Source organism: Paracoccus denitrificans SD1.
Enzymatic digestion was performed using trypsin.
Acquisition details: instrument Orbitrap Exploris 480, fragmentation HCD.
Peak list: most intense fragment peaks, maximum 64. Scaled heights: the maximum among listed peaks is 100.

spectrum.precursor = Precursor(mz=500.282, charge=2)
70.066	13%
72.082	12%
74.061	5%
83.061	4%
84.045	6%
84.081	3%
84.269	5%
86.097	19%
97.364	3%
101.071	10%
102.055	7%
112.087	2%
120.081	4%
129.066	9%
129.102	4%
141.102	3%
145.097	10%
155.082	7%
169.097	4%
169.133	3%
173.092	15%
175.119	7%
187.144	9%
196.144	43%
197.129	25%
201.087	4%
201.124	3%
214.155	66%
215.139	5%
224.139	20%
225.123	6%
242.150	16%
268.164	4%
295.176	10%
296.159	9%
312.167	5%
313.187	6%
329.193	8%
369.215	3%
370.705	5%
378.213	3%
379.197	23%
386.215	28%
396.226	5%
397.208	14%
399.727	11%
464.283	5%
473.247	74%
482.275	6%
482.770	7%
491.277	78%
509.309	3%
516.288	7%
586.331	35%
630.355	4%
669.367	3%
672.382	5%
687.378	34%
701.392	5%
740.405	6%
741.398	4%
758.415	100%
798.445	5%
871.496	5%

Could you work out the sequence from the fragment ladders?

Converting the precursor at m/z 500.282 (2+) to neutral mass gives 998.549 Da.

With water plus a proton (19.018) as the starting point, the y ladder from the C-terminus reads:
y1 175.119: +156.101 = R
y3 329.193: +154.074 = maybe G + P; order not shown
y4 386.215: +57.022 = G
y5 473.247: +87.032 = S
y6 586.331: +113.084 = L/I
y7 687.378: +101.047 = T
y8 758.415: +71.037 = A
y9 871.496: +113.081 = L/I
Last y -> MH+ (whole peptide): 128.06 = Q

With a proton (1.007) as the starting point, the b ladder from the N-terminus reads:
b2 242.150: +241.143 = maybe L/I + Q; order not shown
b3 313.187: +71.037 = A

What the steps support is QLATLSG{154.074}R; they leave the rest open. Each L may be isoleucine.

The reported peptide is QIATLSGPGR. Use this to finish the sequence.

The gap of 154.074 is PG, calculated 154.074.
Whole peptide: calculated 998.551 Da, measured 998.549.

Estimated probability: 99%
Matched peaks:
y8	758.415
p-H2O++	491.277
y5	473.247
a2	214.155
y6	586.331
y7	687.378
y4	386.215
int TL-H2O	197.129
b2-H2O	224.139
imm L/I	86.097
b2	242.150
int AT	173.092
b4-NH3	397.208
imm P	70.066
b3-H2O	295.176
a1	101.071
int AT-CO	145.097
b3-NH3	296.159
int TL-CO	187.144
y3	329.193
y1	175.119
int GP	155.082
b3	313.187
b2-NH3	225.123
imm Q-NH3	84.045
y8-H2O	740.405
imm T	74.061
b4-H2O	396.226
y3-NH3	312.167
int TL	215.139
y9	871.496
y8-H2O++	370.705
y7-H2O	669.367
b5-H2O	509.309
int LS	201.124
imm R-NH3	112.087